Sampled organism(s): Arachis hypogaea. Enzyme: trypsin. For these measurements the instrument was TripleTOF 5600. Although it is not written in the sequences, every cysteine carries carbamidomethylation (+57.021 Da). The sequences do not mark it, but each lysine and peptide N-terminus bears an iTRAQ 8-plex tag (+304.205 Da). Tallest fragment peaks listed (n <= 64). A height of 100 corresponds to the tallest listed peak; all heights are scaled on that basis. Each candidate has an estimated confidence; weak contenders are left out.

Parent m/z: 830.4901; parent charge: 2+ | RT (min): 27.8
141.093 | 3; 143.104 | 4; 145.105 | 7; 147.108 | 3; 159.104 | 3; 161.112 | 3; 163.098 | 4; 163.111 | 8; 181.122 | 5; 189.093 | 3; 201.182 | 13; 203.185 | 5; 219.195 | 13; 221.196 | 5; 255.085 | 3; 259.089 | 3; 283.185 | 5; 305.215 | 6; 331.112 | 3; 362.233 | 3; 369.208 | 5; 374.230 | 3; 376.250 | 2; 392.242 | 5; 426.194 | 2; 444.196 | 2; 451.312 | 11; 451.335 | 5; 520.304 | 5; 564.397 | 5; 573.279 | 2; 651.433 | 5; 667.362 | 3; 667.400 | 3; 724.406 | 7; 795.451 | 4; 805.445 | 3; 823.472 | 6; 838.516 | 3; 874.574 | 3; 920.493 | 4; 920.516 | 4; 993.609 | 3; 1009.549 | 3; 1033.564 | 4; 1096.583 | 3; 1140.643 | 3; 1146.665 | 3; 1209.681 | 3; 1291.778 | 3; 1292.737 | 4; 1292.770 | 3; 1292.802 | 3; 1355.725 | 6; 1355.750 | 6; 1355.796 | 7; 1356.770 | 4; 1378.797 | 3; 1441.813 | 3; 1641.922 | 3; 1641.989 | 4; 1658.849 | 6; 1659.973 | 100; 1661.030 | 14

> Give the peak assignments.
451.31 y1 +K, 564.40 y2 +I, 651.43 y3 +S, 993.61 y6 +GVW, 392.24 b1 +S, 520.30 b2 +Q, 667.36 b3 +F, 724.41 b4 +G, 823.47 b5 +V, 1009.55 b6 +W, 1096.58 b7 +S, 805.45 b5-H2O, 1659.97 prec, 305.22 intact tag

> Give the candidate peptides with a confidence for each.
  SQFGVWSIK [99%]